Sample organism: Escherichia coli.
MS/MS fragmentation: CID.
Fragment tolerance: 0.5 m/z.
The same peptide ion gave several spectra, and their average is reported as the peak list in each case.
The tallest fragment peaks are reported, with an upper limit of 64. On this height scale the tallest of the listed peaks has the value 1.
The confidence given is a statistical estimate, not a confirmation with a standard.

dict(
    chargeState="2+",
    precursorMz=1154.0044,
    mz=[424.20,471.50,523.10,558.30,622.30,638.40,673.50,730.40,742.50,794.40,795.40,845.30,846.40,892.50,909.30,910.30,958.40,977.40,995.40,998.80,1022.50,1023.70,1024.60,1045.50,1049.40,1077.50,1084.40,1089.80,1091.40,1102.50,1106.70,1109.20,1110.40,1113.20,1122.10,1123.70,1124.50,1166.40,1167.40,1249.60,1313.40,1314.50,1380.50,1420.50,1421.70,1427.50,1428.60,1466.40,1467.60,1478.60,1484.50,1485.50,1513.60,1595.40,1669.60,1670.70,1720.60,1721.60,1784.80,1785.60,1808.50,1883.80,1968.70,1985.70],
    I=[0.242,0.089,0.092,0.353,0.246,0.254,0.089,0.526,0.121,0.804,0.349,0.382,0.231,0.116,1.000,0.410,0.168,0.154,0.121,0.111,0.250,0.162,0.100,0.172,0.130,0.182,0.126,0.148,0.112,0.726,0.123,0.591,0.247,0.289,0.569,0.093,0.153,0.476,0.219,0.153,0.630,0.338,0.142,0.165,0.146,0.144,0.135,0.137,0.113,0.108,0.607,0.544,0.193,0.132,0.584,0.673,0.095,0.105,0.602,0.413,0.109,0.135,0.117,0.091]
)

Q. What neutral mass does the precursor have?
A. Multiplying (m/z − 1.00728) by 2 gives a neutral mass of 2305.994 Da.

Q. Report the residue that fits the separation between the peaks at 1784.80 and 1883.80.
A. Subtraction gives 99.00, which matches the residue mass of valine (V) (99.07).

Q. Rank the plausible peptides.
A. YM(+15.99)LVDGQGNFGSIDGDSAAAM(+15.99)R - 99%

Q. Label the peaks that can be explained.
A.
424.20  b3
523.10  b4
622.30  y6
638.40  b5
794.40  y8
795.40  y8 iso1
909.30  y9
910.30  y9 iso1
977.40  b9-NH3
998.80  y20(2+)
1022.50  y10
1091.40  y11-H2O
1109.20  y11
1124.50  b10-NH3
1166.40  y12
1167.40  y12 iso1
1313.40  y13
1314.50  y13 iso1
1380.50  b13-H2O
1427.50  y14
1428.60  y14 iso1
1484.50  y15
1485.50  y15 iso1
1513.60  b14
1669.60  y17
1670.70  y17 iso1
1784.80  y18
1883.80  y19
1968.70  b20-NH3
1985.70  b20